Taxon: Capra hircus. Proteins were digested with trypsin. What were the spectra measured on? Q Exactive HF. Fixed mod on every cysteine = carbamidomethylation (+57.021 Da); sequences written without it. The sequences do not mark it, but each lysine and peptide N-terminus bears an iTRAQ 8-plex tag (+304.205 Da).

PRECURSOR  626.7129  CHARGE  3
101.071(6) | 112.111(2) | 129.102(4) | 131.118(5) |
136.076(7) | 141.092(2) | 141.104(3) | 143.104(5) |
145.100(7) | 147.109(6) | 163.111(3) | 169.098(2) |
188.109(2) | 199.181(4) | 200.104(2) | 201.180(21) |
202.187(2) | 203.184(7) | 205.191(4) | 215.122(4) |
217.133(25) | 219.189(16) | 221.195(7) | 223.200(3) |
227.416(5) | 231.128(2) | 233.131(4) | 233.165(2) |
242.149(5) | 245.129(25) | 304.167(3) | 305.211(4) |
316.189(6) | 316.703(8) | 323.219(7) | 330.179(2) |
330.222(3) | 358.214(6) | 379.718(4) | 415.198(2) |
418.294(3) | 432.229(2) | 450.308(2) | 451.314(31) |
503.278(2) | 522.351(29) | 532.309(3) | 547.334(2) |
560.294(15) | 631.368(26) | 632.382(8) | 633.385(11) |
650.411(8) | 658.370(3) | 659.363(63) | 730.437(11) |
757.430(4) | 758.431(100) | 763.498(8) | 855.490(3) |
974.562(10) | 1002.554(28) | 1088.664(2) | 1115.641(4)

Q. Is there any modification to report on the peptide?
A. The answer is no.

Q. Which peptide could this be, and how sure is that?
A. LQAQQELLQAK [99%]

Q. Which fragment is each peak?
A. 101.071 [immonium Q], 305.211 [intact tag], 418.294 [b1], 451.314 [y1], 522.351 [y2], 631.368 [y8(2+)], 633.385 [y3-NH3], 650.411 [y3], 658.370 [y9-NH3(2+)], 763.498 [y4], 855.490 [b5-H2O], 1002.554 [b6], 1115.641 [b7]

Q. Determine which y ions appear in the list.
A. y1, y2, y3, y4 and y8.